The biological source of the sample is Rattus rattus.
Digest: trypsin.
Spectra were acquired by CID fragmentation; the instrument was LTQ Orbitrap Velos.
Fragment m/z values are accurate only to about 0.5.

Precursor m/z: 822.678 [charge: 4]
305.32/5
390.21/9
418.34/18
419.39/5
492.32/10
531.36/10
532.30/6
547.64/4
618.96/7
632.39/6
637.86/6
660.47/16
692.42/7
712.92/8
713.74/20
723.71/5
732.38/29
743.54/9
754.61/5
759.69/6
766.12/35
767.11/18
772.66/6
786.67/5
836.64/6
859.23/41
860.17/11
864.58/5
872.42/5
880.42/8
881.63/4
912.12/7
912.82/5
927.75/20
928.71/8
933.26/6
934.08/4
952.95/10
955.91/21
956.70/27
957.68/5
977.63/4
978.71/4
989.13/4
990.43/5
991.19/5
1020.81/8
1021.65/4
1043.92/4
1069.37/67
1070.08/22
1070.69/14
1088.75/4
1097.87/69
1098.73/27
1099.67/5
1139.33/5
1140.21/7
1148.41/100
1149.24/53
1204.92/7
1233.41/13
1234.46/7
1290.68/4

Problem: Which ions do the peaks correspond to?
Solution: 418.34 is b1, 419.39 is b1 13C, 492.32 is y4, 531.36 is b2, 660.47 is b3, 692.42 is y6, 732.38 is y20³⁺, 766.12 is y21³⁺, 859.23 is y15²⁺, 880.42 is b5, 927.75 is y16²⁺, 955.91 is y17²⁺, 1020.81 is y18²⁺, 1069.37 is y19²⁺, 1097.87 is y20²⁺, 1148.41 is y21²⁺, 1233.41 is y23²⁺

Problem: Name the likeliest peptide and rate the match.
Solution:
* (itraq8)-ILEM(diox)GITGPEGHALSRPEELEAEAVFR [85%]

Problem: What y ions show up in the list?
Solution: y4, y6, y15, y16, y17, y18, y19, y20, y21 and y23.

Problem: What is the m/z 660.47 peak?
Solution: m/z 660.47 represents b3, namely the first 3 residues (ILE), charge 1+.

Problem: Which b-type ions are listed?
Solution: b1, b2, b3 and b5.

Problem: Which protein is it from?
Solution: Dihydropyrimidinase-related protein 1 (Crmp1, Q62950, Rattus norvegicus), residues 212 to 238.